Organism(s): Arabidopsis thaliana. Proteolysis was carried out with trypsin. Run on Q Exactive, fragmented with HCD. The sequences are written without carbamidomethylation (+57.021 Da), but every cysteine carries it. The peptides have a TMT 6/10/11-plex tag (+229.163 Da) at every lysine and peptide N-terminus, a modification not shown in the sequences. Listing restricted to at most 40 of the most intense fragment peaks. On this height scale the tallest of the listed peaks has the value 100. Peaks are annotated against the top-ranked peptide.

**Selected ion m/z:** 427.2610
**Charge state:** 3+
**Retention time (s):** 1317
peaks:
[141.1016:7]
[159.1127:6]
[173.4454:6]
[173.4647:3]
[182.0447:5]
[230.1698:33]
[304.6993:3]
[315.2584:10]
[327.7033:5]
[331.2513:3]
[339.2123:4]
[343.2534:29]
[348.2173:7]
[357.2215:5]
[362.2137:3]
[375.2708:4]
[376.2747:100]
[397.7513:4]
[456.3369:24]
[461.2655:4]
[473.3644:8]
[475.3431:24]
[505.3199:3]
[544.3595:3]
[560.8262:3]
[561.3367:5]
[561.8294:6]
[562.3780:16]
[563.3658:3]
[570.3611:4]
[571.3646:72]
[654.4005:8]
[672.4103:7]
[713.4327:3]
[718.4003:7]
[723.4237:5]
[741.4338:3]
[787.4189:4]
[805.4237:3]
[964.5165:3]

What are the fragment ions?
230.1698 is tag ion | 315.2584 is a1 | 343.2534 is b1 | 376.2747 is y1 | 456.3369 is b2 | 475.3431 is y2 | 544.3595 is y3-H2O | 562.3780 is y3 | 571.3646 is b3 | 654.4005 is b4-CH4SO | 718.4003 is b4 | 741.4338 is b5-CH4SO | 787.4189 is b5-H2O | 805.4237 is b5

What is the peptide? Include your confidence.
#1 LIDM[Oxidation]SVK: confident